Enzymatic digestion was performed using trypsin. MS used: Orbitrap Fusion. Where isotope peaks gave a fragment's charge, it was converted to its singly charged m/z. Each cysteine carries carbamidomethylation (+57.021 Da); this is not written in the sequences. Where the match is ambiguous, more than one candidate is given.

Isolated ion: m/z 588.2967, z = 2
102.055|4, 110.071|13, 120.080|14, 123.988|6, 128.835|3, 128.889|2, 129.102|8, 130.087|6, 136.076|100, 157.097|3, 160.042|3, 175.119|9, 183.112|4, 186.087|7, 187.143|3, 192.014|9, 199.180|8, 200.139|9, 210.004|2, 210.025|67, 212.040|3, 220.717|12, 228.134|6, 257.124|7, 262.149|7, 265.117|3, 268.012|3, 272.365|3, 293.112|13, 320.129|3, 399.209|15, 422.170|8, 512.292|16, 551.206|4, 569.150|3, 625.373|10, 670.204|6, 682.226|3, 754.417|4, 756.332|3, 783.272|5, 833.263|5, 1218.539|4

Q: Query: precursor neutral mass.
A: 1174.579 Da; that is (m/z − 1.00728) times 2.

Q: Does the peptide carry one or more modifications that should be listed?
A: Yes; cyclisation to pyroglutamate on the N-terminus.

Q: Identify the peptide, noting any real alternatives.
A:
* [Gln->pyro-Glu]-QFYELLHSR (firm)

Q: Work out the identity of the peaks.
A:
m/z 175.119: y1+
m/z 262.149: y2+
m/z 399.209: y3+
m/z 512.292: y4+
m/z 625.373: y5+
m/z 754.417: y6+
m/z 422.170: b3+
m/z 551.206: b4+
m/z 265.117: internal YE-CO
m/z 293.112: internal YE
m/z 102.055: imm E
m/z 110.071: imm H
m/z 120.080: imm F
m/z 136.076: imm Y

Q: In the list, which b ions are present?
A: b3 and b4.